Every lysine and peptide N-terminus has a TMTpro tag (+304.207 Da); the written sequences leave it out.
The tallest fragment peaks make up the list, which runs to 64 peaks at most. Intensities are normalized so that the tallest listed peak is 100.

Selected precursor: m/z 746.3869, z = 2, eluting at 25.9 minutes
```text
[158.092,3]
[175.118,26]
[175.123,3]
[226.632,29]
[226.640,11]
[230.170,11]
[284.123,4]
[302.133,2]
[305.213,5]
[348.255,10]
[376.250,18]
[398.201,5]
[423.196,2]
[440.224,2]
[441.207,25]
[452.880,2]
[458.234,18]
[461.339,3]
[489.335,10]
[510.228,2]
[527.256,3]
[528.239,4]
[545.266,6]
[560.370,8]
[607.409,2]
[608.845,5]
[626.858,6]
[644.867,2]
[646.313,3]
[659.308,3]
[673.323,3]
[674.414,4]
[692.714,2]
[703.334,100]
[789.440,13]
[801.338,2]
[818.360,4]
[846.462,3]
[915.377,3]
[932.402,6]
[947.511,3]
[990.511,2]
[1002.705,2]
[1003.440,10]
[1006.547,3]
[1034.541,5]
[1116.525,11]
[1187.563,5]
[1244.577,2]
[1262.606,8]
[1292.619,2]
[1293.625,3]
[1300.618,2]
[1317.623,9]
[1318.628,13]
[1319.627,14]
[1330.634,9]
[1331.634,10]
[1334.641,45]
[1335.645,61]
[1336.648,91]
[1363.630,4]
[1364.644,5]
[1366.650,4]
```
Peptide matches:
1. ALANDGTSPGER: confident
Elemental formula: C55[13C]7H103N17[15N]2O23; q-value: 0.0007; Protein: SH2B adapter protein 1 (Sh2b1, Q91ZM2); Neutral mass: 1490.759 Da; Residues whose order the peaks leave open: P9-E11
Peak assignments: 158.09 y(1)-NH3, 175.12 y(1), 284.12 internal PGE, 305.21 cleaved tag, 348.26 a(1), 376.25 b(1), 440.22 y(4)-H2O, 441.21 y(4)-NH3, 458.23 y(4), 461.34 a(2), 489.34 b(2), 527.26 y(5)-H2O, 528.24 y(5)-NH3, 545.27 y(5), 560.37 b(3), 646.31 y(6), 674.41 b(4), 703.33 y(7), 789.44 b(5), 801.34 y(8)-NH3, 818.36 y(8), 846.46 b(6), 915.38 y(9)-NH3, 932.40 y(9), 947.51 b(7), 1003.44 y(10), 1006.55 a(8), 1034.54 b(8), 1116.53 y(11), 1300.62 b(11)-NH3

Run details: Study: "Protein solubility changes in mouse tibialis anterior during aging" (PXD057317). The sample was sourced from Mus musculus. Sample conditions: material: tibialis anterior muscle; fraction: 42. Peptides were generated by digestion with trypsin. Acquisition details: instrument Orbitrap Exploris 480, fragmentation HCD.